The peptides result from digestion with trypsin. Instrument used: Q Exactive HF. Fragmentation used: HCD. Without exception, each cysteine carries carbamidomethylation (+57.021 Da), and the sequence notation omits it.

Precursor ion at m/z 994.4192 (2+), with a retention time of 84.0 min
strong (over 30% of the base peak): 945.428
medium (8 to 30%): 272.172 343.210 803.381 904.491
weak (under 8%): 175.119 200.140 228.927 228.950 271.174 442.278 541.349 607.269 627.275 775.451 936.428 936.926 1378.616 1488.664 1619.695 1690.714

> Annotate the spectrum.
175.119 [y1], 272.172 [y2], 343.210 [y3], 442.278 [y4], 541.349 [y5], 775.451 [y7], 904.491 [y8], 1378.616 [y12], 200.140 [b2], 271.174 [b3], 1619.695 [y15-H3PO4], 1690.714 [y16-H3PO4], 627.275 [b7-H3PO4], 945.428 [precursor-H3PO4++]

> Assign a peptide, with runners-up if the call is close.
KAAGS[Phospho]DDEDDESFVVAPR
Probability correct: 0.99

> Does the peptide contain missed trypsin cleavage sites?
The number of missed sites is 1: after K1.

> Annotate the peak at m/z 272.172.
m/z 272.172: y2, the last 2 residues (PR), charge 1+.

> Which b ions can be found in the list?
b2 and b3.

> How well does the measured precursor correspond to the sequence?
The error is +1.5 ppm, given a calculated m/z of 994.4177.